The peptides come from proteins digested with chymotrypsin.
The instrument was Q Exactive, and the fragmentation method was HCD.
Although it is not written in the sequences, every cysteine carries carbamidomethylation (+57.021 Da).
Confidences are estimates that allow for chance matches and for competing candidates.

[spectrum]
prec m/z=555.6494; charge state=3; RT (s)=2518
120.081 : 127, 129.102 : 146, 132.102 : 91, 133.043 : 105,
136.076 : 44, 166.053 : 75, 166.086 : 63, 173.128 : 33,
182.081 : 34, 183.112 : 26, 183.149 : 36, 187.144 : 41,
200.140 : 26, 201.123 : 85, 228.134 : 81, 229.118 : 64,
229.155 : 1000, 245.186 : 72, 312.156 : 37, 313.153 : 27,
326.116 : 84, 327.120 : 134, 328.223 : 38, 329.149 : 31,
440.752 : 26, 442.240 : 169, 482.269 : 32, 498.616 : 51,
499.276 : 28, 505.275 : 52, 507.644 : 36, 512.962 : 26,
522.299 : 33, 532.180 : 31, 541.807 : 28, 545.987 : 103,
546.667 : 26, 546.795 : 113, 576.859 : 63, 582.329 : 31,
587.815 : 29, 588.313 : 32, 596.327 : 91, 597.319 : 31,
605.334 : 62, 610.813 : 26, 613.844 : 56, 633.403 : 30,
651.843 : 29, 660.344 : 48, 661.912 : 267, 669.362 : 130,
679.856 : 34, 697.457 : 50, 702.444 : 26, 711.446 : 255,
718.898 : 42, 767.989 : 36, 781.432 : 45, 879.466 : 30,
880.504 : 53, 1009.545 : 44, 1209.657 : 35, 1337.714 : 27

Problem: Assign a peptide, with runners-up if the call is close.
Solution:
1) RKENGPVVETVQVPL [99%]

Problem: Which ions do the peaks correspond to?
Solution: y1 at 132.10, y2 at 229.16, y3 at 328.22, b7 at 781.43, b8 at 880.50, b8^2 at 440.75, b9 at 1009.55, b9^2 at 505.28, b11 at 1209.66, b11^2 at 605.33, b12 at 1337.71, b12^2 at 669.36, b13^2 at 718.90, b10-18^2 at 546.80, b11-18^2 at 596.33

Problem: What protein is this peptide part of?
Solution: Polyribonucleotide nucleotidyltransferase 1, mitochondrial (PNPT1, Q8TCS8), residues 600 to 614.